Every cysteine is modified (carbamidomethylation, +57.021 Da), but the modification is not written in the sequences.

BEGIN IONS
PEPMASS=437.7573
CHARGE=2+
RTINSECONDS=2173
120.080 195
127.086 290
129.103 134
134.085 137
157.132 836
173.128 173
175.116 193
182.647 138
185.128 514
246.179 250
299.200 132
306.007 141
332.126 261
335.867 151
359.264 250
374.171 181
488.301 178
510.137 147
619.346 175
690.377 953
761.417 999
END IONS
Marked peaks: {"246.179": "y(2) +VK", "359.264": "y(3) +L", "488.301": "y(4) +E", "619.346": "y(5) +M", "690.377": "y(6) +A", "761.417": "y(7) +A", "185.128": "b(2) +LA", "157.132": "a(2)", "332.126": "internal AME", "374.171": "internal MEL"}
Putative peptide: LAAMELVK (confident)
Modified residues: none; Chemical formula: C39H71N9O11S; Theoretical neutral mass: 873.4994 Da; Share of listed intensity explained: 72%; Bonds covered: 6 of 7; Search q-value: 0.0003; Taxon: Caenorhabditis elegans; Observed mass: 873.500 Da; Order not fixed by the main ion series: V7-K8

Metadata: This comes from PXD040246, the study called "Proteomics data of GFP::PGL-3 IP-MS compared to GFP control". Sample species: Caenorhabditis elegans. Peptides were produced with trypsin as the protease. Fragmentation was carried out by HCD, with Orbitrap Exploris 480 as the instrument.